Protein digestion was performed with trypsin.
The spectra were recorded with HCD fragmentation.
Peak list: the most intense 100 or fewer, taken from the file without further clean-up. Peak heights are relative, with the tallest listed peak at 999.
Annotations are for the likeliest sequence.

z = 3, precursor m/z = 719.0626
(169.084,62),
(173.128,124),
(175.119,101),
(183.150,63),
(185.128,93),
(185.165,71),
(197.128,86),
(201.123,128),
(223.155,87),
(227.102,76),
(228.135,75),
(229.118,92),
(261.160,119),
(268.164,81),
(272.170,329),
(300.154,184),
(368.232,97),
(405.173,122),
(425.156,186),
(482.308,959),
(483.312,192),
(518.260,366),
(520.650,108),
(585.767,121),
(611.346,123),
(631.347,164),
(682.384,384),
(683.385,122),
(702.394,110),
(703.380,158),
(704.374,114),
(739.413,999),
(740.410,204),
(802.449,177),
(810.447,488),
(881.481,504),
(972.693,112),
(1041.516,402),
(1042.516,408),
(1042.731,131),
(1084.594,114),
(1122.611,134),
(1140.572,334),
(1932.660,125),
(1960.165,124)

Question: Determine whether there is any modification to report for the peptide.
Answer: Yes, as follows: carbamidomethylation on C12.

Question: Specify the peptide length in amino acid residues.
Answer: Number of residues: 21.

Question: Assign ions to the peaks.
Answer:
175.119  y1 +R
272.170  y2 +P
482.308  y4 +PL
611.346  y5 +E
682.384  y6 +A
739.413  y7 +G
810.447  y8 +A
881.481  y9 +A
1041.516  y10 +C[+57.0215]
1140.572  y11 +V
300.154  b3 +ADI
518.260  b5 +FA
631.347  b6 +L
702.394  b7 +A
368.232  y3-NH3
173.128  int(TV-CO)
185.128  int(AL)
201.123  int(TV)
227.102  int(EP)
229.118  int(DI)
261.160  int(IF)
483.312  y4 isotope
683.385  y6 isotope
740.410  y7 isotope
1042.516  y10 isotope

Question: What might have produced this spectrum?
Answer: ADIFALALTVVC[+57.0215]AAGAEPLPR [probable, 90%]

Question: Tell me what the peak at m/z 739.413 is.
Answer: m/z 739.413 is y7: the last 7 residues (GAEPLPR), charge 1+.

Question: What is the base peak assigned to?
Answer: Ion y7 is the peak at m/z 739.413: the last 7 residues (GAEPLPR), charge 1+.

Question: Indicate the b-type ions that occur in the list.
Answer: b3, b5, b6 and b7.